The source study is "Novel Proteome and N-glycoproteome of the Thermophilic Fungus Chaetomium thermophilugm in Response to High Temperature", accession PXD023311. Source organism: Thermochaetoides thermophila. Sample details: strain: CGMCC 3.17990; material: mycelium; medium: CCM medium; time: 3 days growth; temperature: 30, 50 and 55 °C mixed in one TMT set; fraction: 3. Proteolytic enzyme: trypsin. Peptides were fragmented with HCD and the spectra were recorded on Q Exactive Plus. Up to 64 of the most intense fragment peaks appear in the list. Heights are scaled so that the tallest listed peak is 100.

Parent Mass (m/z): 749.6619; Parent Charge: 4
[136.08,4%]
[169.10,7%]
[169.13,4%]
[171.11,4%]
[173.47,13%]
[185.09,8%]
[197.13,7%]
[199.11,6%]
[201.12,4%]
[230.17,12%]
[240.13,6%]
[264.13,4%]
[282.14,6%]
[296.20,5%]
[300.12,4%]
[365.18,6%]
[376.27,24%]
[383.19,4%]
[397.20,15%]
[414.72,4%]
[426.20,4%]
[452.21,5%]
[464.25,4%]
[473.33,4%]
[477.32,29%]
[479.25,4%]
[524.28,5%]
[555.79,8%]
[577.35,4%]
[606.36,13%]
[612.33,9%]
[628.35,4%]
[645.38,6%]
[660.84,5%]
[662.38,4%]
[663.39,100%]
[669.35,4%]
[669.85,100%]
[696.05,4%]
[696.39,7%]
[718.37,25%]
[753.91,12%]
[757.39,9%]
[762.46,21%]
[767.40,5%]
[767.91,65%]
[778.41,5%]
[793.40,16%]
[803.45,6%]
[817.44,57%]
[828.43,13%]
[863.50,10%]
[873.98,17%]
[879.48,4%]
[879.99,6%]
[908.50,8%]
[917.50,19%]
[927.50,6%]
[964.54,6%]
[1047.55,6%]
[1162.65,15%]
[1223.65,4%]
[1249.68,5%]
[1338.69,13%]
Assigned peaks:
376.27: y1 +K[TMT6plex]
477.32: y2 +T
606.36: y3 +E
663.39: y4 +G
762.46: y5 +V
863.50: y6 +T
964.54: y7 +T
1162.65: y9 +PT
1249.68: y10 +S
793.40: b4
397.20: b4^2
555.79: b7^2 +GFI
1223.65: b8 +L
612.33: b8^2
1338.69: b9 +D
669.85: b9^2
718.37: b10^2 +P
767.91: b11^2 +V
817.44: b12^2 +V
873.98: b13^2 +I
917.50: b14^2 +S
645.38: y4-H2O
660.84: b9-H2O^2
908.50: b14-H2O^2
169.13: int(PV-CO)
171.11: int(PT-CO)
185.09: int(SP)
197.13: int(PV)
199.11: int(PT)
201.12: int(IS)
296.20: int(PVV)
136.08: imm Y
230.17: cleaved tag
Hits:
  [TMT6plex]-RYEN[Deamidated]GFILDPVVISPTTTVGETK[TMT6plex], probability 98%
Mods: a TMT 6/10/11-plex tag on the N-terminus, deamidation on N4 and a TMT 6/10/11-plex tag on K23
Intensity explained: 78%
Bond coverage: 16 of 22
Observed mass: 2994.618 Da